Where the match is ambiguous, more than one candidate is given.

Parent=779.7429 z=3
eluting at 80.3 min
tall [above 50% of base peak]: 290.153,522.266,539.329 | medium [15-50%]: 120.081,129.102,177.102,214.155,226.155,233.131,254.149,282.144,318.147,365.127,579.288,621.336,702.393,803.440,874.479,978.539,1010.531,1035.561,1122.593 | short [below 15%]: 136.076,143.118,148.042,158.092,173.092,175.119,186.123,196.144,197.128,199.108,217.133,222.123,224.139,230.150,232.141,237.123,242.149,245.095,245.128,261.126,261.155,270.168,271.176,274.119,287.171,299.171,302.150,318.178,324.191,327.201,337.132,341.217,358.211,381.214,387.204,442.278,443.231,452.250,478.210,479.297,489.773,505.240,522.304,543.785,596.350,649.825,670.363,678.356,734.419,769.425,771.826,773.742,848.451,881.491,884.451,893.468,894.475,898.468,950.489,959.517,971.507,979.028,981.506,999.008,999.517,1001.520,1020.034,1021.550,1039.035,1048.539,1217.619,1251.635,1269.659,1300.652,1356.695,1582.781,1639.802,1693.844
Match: QLVATGKPE(cam)SFSGPFLVPSYR
Estimated confidence: 50%
Alternatives: QLVATGK(cam)PESFSGPFLVPSYR, probability 10%; (cam)-QLVATGKPESFSGPFLVPSYR, probability 10%; none of these, probability 30%
Peak labels under the best match:
Imm-F 120.081
Imm-Y 136.076
y1-NH3 158.092
y1 175.119
a2 214.155
b2-H2O 224.139
b2 242.149
int(TGK) 287.171
int(GPF) 302.150
b3-NH3 324.191
b3 341.217
int(PFL) 358.211
y8^2 489.773
y4-NH3 505.240
y4 522.266
y5 621.336
y6 734.419
precursor-H2O^3 773.742
y7 881.491
y15^2 884.451
y8 978.539
y18^2 999.008
y9 1035.561
y19^2 1048.539
y10 1122.593
y11 1269.659
y12 1356.695
y14 1639.802

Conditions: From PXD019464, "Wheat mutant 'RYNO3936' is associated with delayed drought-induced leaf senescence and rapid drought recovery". Source organism: Triticum aestivum. For digestion, trypsin was used. The mass spectrometer was Orbitrap Fusion.